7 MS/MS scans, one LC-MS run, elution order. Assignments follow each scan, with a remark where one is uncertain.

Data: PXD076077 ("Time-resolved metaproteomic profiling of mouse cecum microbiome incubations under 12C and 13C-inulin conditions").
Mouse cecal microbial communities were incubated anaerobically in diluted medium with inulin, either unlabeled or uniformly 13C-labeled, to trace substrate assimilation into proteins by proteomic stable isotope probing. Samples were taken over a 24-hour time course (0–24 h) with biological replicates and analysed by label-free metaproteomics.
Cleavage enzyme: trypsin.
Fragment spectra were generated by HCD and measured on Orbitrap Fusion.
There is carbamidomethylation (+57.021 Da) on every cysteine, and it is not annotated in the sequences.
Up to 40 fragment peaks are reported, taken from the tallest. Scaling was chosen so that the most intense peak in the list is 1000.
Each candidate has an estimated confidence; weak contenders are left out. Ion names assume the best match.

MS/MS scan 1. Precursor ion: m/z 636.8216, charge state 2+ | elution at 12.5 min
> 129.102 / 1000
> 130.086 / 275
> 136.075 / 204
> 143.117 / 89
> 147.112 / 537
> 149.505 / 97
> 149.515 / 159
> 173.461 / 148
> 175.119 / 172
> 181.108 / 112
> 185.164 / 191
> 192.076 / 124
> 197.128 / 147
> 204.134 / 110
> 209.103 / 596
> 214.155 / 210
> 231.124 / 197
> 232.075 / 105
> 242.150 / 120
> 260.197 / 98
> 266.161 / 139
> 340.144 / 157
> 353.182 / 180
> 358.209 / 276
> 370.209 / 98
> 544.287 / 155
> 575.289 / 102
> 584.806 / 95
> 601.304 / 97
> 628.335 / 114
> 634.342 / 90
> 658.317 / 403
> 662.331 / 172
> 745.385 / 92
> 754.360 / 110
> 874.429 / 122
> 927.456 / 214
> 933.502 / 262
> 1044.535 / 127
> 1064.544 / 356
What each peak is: y1 +K (147.112), y10 (933.502), y11 +M (1064.544), y12++ +H (601.304), b2 +AH (209.103), b3 +M (340.144), y1-H2O (129.102), y1-NH3 (130.086), a2 (181.108)
Plausible peptides:
* AHMGAGSITSNVK, probability 90%
PTMs: none
Monoisotopic mass: 1271.6292 Da
Precursor mass error: -0.4 ppm
Backbone bonds with an ion: 4 of 12

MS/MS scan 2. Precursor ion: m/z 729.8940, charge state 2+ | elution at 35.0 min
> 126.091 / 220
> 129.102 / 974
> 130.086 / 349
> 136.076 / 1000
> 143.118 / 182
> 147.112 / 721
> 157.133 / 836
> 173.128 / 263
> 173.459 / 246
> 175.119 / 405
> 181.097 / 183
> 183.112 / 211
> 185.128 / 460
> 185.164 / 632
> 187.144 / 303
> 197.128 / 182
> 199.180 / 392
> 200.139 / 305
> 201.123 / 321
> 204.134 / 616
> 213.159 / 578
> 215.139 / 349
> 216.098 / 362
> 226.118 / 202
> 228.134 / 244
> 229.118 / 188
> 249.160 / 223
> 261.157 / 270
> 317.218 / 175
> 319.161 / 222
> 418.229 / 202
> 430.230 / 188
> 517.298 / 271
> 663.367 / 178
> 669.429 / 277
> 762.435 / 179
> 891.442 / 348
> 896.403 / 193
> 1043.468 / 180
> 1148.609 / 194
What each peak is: y1 +K (147.112), y8 (891.442), y1-H2O (129.102), y1-NH3 (130.086), a2 (199.180)
Plausible peptides:
* LLNGGIGTTEENLK, probability 60%

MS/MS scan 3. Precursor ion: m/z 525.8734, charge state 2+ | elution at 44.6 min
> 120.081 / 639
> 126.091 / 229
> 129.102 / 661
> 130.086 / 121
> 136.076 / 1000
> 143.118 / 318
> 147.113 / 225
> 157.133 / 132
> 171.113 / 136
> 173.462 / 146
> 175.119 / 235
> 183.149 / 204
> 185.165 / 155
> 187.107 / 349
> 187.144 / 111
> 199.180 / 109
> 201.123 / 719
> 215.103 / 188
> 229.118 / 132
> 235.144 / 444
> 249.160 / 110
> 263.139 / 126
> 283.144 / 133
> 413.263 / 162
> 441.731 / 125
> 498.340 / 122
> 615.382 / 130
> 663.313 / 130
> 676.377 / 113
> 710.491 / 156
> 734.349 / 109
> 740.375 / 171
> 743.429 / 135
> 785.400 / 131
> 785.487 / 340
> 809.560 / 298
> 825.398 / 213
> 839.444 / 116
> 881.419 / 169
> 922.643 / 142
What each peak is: y1 +R (175.119), y4 +PIL (498.340), y6 +IV (710.491), y7 +V (809.560), y8 +L (922.643)
Plausible peptides:
* KLVIVPILR, probability 90%
PTMs: none
Monoisotopic mass: 1049.7325 Da
Precursor mass error: -0.2 ppm
Backbone bonds with an ion: 5 of 8

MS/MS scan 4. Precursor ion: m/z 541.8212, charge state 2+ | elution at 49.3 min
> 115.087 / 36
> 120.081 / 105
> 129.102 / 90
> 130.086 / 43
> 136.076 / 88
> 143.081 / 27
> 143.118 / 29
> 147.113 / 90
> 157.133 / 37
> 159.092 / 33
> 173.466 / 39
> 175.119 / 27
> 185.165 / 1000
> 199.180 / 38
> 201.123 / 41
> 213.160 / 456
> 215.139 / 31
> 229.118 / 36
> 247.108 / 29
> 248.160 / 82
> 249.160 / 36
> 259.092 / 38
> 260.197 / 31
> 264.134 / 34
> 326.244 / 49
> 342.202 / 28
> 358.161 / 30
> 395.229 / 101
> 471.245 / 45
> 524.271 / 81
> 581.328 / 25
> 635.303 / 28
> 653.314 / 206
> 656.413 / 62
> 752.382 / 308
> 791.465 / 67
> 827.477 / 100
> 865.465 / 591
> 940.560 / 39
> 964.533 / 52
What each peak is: y1 +K (147.113), y2 +I (260.197), y5 +PWI (656.413), y7 +GN (827.477), y8 +L (940.560), b2 +AA (143.081), y1-H2O (129.102), y1-NH3 (130.086), a2 (115.087), imm(W) (159.092)
Plausible peptides:
* AALGNPWIIK, probability 90%
PTMs: none
Monoisotopic mass: 1081.6284 Da
Precursor mass error: -0.5 ppm
Backbone bonds with an ion: 5 of 9

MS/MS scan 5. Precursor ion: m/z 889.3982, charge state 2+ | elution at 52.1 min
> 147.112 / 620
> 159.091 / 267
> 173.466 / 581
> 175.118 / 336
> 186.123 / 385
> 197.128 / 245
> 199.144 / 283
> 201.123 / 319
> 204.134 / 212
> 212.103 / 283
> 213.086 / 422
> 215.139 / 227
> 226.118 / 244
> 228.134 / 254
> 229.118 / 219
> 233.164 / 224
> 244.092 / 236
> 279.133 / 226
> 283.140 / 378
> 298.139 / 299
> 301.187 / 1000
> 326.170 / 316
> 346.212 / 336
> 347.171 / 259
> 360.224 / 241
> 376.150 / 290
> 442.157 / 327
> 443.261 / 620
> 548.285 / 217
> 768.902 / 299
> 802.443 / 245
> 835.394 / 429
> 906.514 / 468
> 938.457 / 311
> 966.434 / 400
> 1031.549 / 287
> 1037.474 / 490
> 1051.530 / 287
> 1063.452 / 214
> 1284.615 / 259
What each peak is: y1 +K (147.112), y3 +NV (360.224), y5 +GM (548.285), y8 +SAE (835.394), y9 +M (966.434), y10 +A (1037.474), b3 +LPD (326.170), int PDND (442.157), imm(W) (159.091)
Plausible peptides:
* LPDNDWAMSAEGMNVK, probability 90%
PTMs: none
Monoisotopic mass: 1776.7811 Da
Precursor mass error: +0.4 ppm
Backbone bonds with an ion: 7 of 15

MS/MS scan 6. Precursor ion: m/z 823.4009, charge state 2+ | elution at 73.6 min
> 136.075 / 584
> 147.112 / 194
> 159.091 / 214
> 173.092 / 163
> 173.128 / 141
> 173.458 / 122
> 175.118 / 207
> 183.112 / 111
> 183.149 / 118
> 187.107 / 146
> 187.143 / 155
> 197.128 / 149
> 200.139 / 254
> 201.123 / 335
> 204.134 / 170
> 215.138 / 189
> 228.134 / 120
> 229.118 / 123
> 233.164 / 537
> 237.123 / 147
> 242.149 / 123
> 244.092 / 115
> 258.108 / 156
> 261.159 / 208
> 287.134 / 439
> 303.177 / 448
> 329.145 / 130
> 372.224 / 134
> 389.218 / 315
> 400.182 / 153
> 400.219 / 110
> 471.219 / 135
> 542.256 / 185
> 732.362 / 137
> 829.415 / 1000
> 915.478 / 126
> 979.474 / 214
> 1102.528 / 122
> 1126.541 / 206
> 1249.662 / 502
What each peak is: y1 +K (147.112), y2 +G (204.134), y9 (979.474), y10 +F (1126.541), b2 +FI (261.159), b3 +Q (389.218), y2-NH3 (187.107), y9-CH4SO (915.478), a2 (233.164)
Plausible peptides:
* FIQMFSDVVM[Oxidation]EVGK, probability 90%
PTMs: oxidation on M10
Monoisotopic mass: 1644.7892 Da
Precursor mass error: -1.2 ppm
Backbone bonds with an ion: 6 of 13

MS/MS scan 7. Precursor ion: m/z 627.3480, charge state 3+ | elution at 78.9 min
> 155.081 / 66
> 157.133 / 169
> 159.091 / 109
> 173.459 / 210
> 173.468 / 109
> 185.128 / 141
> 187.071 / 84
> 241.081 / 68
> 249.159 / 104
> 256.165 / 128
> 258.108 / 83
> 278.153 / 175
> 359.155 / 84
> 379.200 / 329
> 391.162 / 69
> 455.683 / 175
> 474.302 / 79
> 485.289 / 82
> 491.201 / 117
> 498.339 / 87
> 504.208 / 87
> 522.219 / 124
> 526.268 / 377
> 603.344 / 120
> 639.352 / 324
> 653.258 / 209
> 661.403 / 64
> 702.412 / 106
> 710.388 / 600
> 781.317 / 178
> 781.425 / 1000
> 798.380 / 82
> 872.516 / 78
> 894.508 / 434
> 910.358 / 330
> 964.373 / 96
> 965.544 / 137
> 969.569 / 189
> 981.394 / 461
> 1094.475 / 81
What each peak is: y4 (474.302), y5 +E (603.344), y6 +V (702.412), y8 +GL (872.516), y9 +P (969.569), y9++ (485.289), b7 (798.380), a2 (249.159)
Plausible peptides:
* YIFPGGYIPGLVEIVSR, probability 90%
PTMs: none
Monoisotopic mass: 1879.0244 Da
Precursor mass error: -1.2 ppm
Backbone bonds with an ion: 6 of 16